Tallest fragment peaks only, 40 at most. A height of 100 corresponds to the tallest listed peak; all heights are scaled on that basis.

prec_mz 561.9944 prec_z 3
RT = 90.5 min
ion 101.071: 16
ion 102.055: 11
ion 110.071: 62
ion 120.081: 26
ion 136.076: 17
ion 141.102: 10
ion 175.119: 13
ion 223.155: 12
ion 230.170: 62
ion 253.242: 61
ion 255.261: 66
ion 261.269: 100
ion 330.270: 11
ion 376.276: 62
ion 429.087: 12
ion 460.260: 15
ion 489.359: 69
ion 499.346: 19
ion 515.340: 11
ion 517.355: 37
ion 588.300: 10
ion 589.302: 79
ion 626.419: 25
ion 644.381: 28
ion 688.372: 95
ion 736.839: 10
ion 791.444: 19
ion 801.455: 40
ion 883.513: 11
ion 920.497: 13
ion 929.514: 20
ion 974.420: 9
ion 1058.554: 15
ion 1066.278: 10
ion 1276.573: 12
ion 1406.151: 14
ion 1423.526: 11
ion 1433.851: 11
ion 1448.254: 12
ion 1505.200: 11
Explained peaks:
y1 +K(+229.16) 376.276
y2 +I 489.359
y3 +H 626.419
y5 +QE 883.513
b2 +(+229.16)-ET 460.260
b3 +E 589.302
b4 +V 688.372
b5 +L 801.455
b6 +Q 929.514
b7 +E 1058.554
immonium Q 101.071
immonium E 102.055
immonium H 110.071
tag ion 230.170
Proposed peptide: (+229.16)-ETEVLQEHIK(+229.16) (confidence 99%)
Formula: C69[13C]8H128N16[15N]2O23; Calculated mass: 1682.9609 Da; Error: +0.3 ppm; Share of listed intensity explained: 51%; Bonds covered: 8 of 9; Protein: Tripartite motif-containing protein 33 (MGAL_10B076463, A0A8B6HN98); Protein positions: 138-147; Protein's organism: Mytilus galloprovincialis; Stretches of unproven order: E1-T2

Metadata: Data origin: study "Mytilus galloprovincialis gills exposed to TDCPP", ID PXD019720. The origin of the sample is Mytilus galloprovincialis. The peptides come from proteins digested with trypsin. Spectra were acquired on LTQ Orbitrap Elite.